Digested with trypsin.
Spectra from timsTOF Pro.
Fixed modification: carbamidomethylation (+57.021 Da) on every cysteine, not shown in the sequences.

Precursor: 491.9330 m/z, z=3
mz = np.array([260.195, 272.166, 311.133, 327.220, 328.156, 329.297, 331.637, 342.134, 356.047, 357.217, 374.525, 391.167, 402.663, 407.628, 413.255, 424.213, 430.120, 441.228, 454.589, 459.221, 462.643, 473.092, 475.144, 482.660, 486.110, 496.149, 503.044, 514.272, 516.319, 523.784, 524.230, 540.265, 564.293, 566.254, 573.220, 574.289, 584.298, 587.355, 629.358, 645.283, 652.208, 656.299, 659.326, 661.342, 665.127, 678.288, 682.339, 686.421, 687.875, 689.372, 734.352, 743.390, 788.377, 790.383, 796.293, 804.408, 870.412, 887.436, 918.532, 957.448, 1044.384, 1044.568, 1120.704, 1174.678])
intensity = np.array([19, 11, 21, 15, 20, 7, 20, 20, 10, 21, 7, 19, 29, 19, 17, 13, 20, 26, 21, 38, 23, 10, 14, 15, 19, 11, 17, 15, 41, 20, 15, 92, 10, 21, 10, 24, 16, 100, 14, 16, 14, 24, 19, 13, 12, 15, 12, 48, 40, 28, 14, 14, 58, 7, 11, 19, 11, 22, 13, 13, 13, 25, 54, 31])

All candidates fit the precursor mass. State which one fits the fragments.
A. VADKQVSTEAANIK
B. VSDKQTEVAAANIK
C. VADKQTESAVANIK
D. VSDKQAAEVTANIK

Result: B, VSDKQTEVAAANIK. For the b and y ions, the match counts are 3 for A, 9 for B, 2 for C and 3 for D.

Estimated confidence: secure, 99%
Ion assignments:
- 260.20: y2
- 516.32: y5
- 587.36: y6
- 686.42: y7
- 1044.57: y10
- 687.88: y13^2
- 659.33: b6
- 788.38: b7
- 887.44: b8
- 357.22: y3-NH3
- 514.27: y10-NH3^2
- 870.41: b8-NH3
- 459.22: int(SDKQ)